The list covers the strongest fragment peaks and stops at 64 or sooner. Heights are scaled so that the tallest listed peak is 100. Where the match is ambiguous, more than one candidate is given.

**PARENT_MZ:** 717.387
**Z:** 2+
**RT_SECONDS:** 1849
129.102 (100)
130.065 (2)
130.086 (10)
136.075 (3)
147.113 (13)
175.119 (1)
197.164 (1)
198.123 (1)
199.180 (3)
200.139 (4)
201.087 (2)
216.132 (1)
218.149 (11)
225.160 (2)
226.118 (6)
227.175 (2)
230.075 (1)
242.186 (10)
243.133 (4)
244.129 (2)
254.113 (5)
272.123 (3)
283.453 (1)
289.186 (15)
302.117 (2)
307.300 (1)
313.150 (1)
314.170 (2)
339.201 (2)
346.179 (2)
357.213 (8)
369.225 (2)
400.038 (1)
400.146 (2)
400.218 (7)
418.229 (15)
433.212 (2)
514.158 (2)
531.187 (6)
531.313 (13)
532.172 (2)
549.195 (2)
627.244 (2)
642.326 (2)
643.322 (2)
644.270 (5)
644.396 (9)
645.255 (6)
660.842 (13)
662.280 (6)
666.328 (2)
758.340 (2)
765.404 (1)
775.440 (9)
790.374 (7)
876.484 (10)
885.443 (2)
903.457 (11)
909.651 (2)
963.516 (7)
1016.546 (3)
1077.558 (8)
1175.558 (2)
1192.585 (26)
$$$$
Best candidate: LKDNSTMLIEAAK
Confidence: 0.99
Elemental formula: C61H108N16O21S
Monoisotopic mass: 1432.7596 Da
Order not fixed by the main ion series: none
Labelled peaks: 147.113 (y1); 218.149 (y2); 289.186 (y3); 418.229 (y4); 531.313 (y5); 644.396 (y6); 775.440 (y7); 876.484 (y8); 963.516 (y9); 1077.558 (y10); 1192.585 (y11); 660.842 (y12++); 242.186 (b2); 357.213 (b3); 790.374 (b7); 903.457 (b8); 1016.546 (b9); 129.102 (y1-H2O); 130.086 (y1-NH3); 200.139 (y2-H2O); 400.218 (y4-H2O); 1175.558 (y11-NH3); 225.160 (b2-NH3); 339.201 (b3-H2O); 885.443 (b8-H2O); 199.180 (int(LI-CO)); 201.087 (int(EA)); 216.132 (int(KD-CO)); 227.175 (int(LI)); 230.075 (int(DN)); 243.133 (int(IE)); 244.129 (int(KD)); 254.113 (int(EAA-H2O)); 272.123 (int(EAA)); 314.170 (int(IEA)); 346.179 (int(TML)); 433.212 (int(STML))

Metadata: Proteins were digested with trypsin. Acquisition instrument: Orbitrap Fusion.